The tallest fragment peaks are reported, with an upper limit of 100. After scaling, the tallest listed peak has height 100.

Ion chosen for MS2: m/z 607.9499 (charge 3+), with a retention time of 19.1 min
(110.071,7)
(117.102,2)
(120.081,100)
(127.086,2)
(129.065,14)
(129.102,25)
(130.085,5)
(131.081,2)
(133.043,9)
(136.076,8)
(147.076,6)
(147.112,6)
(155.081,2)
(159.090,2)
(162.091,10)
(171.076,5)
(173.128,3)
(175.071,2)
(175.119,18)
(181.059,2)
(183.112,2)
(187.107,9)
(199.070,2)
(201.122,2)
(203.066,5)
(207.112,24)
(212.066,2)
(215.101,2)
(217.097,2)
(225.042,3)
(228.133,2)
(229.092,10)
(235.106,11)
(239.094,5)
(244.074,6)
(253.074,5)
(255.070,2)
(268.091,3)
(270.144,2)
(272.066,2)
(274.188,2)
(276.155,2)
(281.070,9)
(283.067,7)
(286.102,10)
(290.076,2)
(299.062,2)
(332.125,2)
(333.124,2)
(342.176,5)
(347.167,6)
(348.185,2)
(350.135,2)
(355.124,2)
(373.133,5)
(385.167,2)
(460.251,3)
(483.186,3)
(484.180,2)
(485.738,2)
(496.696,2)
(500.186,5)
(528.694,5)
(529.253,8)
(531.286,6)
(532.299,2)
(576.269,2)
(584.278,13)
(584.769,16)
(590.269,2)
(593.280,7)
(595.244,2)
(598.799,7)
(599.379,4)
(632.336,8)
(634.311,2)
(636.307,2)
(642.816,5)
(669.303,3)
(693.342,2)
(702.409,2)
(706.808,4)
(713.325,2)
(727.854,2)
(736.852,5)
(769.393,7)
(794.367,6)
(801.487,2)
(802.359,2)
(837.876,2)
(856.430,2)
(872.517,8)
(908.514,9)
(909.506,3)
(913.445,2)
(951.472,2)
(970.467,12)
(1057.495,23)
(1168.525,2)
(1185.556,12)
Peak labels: 175.119 [y1 +R]; 347.167 [y3 +GD]; 460.251 [y4 +L]; 531.286 [y5 +A]; 632.336 [y6 +T]; 769.393 [y7 +H]; 856.430 [y8 +S]; 913.445 [y9 +G]; 970.467 [y10 +G]; 485.738 [y10^2]; 1057.495 [y11 +S]; 529.253 [y11^2]; 1185.556 [y12 +Q]; 593.280 [y12^2]; 642.816 [y13^2 +V]; 693.342 [y14^2 +T]; 736.852 [y15^2 +S]; 794.367 [y16^2 +D]; 837.876 [y17^2 +S]; 235.106 [b2 +FS]; 350.135 [b3 +D]; 1168.525 [y12-17]; 584.278 [y12-18^2]; 584.769 [y12-17^2]; 634.311 [y13-17^2]; 727.854 [y15-18^2]; 217.097 [b2-18]; 332.125 [b3-18]; 207.112 [a2]; 173.128 [internal TV-28]; 175.071 [internal SD-28]; 183.112 [internal TV-18]; 201.122 [internal TV]; 203.066 [internal SD]; 228.133 [internal VQ]; 110.071 [Imm-H]; 120.081 [Imm-F]
Peptide matches:
1. FSDSTVQSGGSHTALGDR, probability 0.99
Modifications: none | Formula: C74H116N24O30 | Precursor error: -0.6 ppm | Intensity explained: 55% | Order not shown by the fragments: G16-D17

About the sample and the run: The sample material stems from Homo sapiens. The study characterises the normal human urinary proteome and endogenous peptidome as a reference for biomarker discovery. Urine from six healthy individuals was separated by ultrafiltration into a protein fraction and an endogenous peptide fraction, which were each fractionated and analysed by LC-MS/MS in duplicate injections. Recorded for this sample: material: urine; clinical group: healthy; extract: protein fraction (ultrafiltration retentate, digested); fraction: fraction 6; method: LC-MS/MS, Q Exactive. Fragmented by HCD.